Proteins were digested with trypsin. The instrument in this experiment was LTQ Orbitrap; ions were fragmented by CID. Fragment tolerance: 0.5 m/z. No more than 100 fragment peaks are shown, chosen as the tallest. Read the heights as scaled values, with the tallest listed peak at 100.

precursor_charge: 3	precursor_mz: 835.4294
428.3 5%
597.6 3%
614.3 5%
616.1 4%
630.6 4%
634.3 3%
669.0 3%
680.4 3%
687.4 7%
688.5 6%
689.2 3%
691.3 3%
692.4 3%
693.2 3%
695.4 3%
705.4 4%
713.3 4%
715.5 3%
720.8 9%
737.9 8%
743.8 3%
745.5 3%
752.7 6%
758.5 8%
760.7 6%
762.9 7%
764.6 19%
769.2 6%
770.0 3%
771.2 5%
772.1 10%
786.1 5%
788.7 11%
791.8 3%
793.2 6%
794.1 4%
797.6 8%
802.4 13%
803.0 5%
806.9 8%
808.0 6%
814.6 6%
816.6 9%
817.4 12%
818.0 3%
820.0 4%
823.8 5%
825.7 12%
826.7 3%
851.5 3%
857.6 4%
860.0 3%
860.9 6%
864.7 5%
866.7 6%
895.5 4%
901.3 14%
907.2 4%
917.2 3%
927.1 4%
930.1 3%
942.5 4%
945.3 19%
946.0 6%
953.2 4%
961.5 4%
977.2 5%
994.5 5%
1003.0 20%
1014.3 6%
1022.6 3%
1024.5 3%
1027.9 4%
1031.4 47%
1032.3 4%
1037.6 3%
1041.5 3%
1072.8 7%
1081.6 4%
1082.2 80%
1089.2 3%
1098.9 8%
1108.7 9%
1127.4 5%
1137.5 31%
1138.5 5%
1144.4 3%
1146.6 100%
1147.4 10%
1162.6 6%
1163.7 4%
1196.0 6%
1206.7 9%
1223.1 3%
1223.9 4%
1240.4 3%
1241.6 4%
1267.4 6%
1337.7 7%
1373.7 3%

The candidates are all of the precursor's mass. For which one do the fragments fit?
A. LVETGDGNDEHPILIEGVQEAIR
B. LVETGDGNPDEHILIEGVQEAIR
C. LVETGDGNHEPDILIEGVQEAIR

Select A (LVETGDGNDEHPILIEGVQEAIR). Matched b and y ion counts: 25 for A, 22 for B and 23 for C.

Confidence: 0.99
Peak annotations:
1146.6 → y21++
1082.2 → y20++
1031.4 → y19++
1137.5 → y21-H2O++
1003.0 → y18++
945.3 → y17++ or b18++
901.3 → y8+ or b9+
802.4 → b15++ or y14++
772.1 → y7+
1108.7 → b21++
1337.7 → y12+
715.5 → y6+